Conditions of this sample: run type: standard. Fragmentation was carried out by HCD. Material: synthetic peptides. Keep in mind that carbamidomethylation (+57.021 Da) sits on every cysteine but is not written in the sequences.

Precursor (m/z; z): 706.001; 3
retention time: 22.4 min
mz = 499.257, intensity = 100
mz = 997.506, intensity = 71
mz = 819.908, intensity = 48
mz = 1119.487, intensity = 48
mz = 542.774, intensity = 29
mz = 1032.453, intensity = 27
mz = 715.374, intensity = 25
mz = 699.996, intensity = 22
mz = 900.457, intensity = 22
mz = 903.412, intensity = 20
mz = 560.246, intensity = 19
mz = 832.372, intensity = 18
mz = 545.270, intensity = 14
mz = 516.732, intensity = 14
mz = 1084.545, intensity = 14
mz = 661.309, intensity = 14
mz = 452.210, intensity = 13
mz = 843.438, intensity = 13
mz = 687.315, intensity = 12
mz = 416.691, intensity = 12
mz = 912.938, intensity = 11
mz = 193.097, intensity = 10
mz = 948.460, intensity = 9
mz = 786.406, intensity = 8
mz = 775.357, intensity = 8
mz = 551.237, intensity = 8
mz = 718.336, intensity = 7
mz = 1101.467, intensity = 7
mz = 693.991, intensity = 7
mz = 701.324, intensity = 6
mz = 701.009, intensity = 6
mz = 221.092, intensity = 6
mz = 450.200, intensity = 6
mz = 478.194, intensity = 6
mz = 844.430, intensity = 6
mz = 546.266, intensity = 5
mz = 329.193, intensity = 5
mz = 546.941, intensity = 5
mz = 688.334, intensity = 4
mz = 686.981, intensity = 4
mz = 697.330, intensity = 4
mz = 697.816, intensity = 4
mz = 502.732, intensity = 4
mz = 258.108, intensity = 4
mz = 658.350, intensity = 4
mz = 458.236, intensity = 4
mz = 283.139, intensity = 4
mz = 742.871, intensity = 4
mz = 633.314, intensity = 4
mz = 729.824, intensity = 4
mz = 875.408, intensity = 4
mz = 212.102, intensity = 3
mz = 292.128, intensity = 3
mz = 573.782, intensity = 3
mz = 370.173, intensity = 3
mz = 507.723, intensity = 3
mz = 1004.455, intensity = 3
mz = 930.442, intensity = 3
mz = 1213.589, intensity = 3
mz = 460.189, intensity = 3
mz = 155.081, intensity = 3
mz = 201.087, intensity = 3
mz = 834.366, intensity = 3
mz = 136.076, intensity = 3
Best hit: RGTSCVGGGAESPGGAGLSEGPR
Assignment confidence: 99%
Other candidates: -
PTMs: only the fixed ones
Share of listed intensity explained: 76%
Bonds covered: 15 of 22
Fragment matches: internal-PG (155.081) | b(4)-NH3^2 (193.097) | internal-AE (201.087) | internal-PGG (212.102) | internal-GAE (258.108) | internal-PGGA (283.139) | y(3) (329.193) | b(9)^2 (416.691) | b(10)^2 (452.210) | y(4) (458.236) | y(11)^2 (499.257) | b(11)-H2O^2 (507.723) | b(11)^2 (516.732) | y(12)^2 (542.774) | y(5) (545.270) | b(12)-H2O^2 (551.237) | b(12)^2 (560.246) | a(6) (633.314) | y(6) (658.350) | b(6) (661.309) | prec-H2O^3 (699.996) | y(7) (715.374) | b(7) (718.336) | b(17)^2 (729.824) | b(8) (775.357) | y(8) (786.406) | b(9) (832.372) | y(9) (843.438) | y(10) (900.457) | b(10) (903.412) | y(11) (997.506) | a(11) (1004.455) | b(11) (1032.453) | y(12) (1084.545) | b(12)-H2O (1101.467) | b(12) (1119.487) | y(13) (1213.589)